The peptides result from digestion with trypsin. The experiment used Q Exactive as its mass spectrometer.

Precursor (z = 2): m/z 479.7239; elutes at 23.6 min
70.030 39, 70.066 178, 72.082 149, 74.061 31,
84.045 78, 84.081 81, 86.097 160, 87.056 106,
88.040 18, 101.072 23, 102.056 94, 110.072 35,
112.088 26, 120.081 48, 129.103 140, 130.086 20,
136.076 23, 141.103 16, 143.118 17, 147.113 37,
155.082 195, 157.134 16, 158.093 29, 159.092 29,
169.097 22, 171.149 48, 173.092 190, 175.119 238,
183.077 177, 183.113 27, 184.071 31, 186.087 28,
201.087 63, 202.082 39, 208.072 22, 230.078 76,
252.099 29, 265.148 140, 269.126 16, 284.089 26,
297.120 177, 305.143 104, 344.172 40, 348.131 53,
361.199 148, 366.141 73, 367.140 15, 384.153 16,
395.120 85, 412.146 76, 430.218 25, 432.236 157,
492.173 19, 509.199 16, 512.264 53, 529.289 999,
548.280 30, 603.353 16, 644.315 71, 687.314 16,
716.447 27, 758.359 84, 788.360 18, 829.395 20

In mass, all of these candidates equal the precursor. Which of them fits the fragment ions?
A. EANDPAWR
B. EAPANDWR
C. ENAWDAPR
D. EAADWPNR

Answer: A (EANDPAWR). Ion matches (b and y): 9 for A, 5 for B, 3 for C and 5 for D.

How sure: 99%
Interpreted peaks:
  529.29 y4+
  175.12 y1+
  173.09 a2+
  70.07 Imm-P
  183.08 b2-H2O+
  297.12 b3-H2O+
  432.24 y3+
  361.20 y2+
  265.15 y4++
  87.06 Imm-N
  102.06 a1+
  758.36 y6+
  84.05 Imm-E-H2O
  412.15 b4-H2O+
  230.08 int. ND
  644.32 y5+
  201.09 b2+
  512.26 y4-NH3+
  344.17 y2-NH3+
  202.08 int. ND-CO
  158.09 y1-NH3+
  159.09 Imm-W
  186.09 int. AN
  112.09 Imm-R-NH3
  169.10 int. PA
  829.40 y7+
  88.04 Imm-D
  509.20 b5-H2O+
  141.10 int. PA-CO